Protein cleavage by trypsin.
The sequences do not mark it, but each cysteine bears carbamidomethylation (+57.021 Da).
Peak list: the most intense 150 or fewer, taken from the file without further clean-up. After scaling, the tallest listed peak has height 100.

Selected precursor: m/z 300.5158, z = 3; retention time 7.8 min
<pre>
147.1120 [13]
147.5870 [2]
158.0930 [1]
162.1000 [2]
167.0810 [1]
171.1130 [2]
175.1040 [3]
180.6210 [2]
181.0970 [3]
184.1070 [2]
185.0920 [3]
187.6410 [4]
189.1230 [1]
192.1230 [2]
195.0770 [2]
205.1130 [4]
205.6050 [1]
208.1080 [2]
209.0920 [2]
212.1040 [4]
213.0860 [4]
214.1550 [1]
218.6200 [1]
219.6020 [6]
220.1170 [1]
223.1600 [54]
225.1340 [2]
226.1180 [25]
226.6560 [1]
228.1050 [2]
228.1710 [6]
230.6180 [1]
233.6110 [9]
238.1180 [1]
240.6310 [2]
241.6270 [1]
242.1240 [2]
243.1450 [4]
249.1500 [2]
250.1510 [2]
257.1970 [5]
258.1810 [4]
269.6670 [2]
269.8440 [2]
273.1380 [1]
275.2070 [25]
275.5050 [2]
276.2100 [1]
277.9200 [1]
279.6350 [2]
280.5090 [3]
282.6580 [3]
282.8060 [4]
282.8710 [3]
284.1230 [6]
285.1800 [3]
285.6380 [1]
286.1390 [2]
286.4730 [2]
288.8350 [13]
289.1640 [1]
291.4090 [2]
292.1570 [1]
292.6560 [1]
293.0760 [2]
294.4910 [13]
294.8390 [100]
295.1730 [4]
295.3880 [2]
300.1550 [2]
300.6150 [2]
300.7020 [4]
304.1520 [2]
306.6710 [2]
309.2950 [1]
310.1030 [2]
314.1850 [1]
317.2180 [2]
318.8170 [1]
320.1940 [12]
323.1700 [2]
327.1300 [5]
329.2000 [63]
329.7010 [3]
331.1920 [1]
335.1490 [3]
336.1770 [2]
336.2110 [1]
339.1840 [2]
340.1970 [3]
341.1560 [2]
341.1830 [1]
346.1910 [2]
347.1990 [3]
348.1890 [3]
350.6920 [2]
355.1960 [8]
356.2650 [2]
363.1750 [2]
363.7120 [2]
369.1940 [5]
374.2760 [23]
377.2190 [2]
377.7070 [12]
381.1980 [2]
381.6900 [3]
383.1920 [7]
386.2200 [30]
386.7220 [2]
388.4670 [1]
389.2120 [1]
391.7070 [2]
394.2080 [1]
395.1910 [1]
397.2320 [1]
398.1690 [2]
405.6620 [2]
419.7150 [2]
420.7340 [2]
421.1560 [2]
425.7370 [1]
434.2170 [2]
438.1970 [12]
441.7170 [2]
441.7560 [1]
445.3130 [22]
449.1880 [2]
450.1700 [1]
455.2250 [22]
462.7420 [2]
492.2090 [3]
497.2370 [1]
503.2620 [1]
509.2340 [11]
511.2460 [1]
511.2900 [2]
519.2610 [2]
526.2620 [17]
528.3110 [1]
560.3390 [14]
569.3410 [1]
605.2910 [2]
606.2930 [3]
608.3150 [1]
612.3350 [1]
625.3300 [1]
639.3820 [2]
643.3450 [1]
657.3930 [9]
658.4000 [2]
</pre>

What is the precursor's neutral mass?
Applying (m/z − 1.00728) × 3 yields 898.526 Da.

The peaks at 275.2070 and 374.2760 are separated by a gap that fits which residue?
Measured gap 99.0690 versus residue mass 99.0684: a match to valine (V).

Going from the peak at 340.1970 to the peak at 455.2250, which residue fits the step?
The gap is 115.0280, which matches aspartate (D), residue mass 115.0269.

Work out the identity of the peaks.
147.1120 is y1 | 275.2070 is y2 | 374.2760 is y3 | 187.6410 is y3++ | 445.3130 is y4 | 223.1600 is y4++ | 560.3390 is y5 | 657.3930 is y6 | 329.2000 is y6++ | 386.2200 is y7++ | 243.1450 is b2 | 340.1970 is b3 | 455.2250 is b4 | 526.2620 is b5 | 625.3300 is b6 | 377.2190 is b7++ | 257.1970 is y2-H2O | 258.1810 is y2-NH3 | 356.2650 is y3-H2O | 639.3820 is y6-H2O | 320.1940 is y6-H2O++ | 377.7070 is y7-NH3++ | 225.1340 is b2-H2O | 226.1180 is b2-NH3 | 323.1700 is b3-NH3 | 438.1970 is b4-NH3 | 219.6020 is b4-NH3++ | 509.2340 is b5-NH3 | 294.8390 is precursor-NH3+++ | 171.1130 is internal AV | 184.1070 is internal NP-CO | 185.0920 is internal PD-CO | 212.1040 is internal NP | 213.0860 is internal PD | 228.1710 is internal VK | 284.1230 is internal PDA | 286.1390 is internal DAV | 327.1300 is internal NPD | 383.1920 is internal PDAV | 398.1690 is internal NPDA | 511.2900 is internal PDAVK | 276.2100 is y2 iso1 | 295.1730 is precursor-NH3+++ iso1 | 329.7010 is y6++ iso1 | 386.7220 is y7++ iso1 | 658.4000 is y6 iso1

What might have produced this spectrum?
KNPDAVKK
Reliability: 99%